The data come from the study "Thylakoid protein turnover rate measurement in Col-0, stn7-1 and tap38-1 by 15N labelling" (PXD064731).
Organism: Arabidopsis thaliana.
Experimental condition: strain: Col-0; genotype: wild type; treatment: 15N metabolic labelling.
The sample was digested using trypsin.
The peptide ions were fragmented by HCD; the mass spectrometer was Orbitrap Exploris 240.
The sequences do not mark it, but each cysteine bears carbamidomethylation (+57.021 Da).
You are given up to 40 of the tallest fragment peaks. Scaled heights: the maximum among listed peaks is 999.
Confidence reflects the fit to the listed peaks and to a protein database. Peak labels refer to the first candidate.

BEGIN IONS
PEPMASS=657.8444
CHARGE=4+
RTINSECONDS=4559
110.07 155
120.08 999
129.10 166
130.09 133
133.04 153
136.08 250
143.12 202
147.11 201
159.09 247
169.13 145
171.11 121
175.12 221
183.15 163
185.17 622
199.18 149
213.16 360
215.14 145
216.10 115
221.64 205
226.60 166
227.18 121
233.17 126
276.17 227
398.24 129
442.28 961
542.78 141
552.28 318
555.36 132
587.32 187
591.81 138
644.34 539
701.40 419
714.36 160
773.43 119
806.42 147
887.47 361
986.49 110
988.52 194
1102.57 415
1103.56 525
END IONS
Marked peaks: y(1) 147.11, y(9) 1103.56, y(9)++ 552.28, b(2) 227.18, y(1)-H2O 129.10, y(1)-NH3 130.09, a(2) 199.18, imm(H) 110.07, imm(F) 120.08, imm(C(cam)) 133.04, imm(Y) 136.08
Possible sequences:
1. LLGEALQCVEELGLPSYHPEFVK: tentative
Observed mass: 2627.348 Da
Likely co-fragmented peptide: VINTWADIINR (2+), giving y(1) 175.12, b(2) 213.16, y(6) 701.40, y(7) 887.47, y(8) 988.52, y(9) 1102.57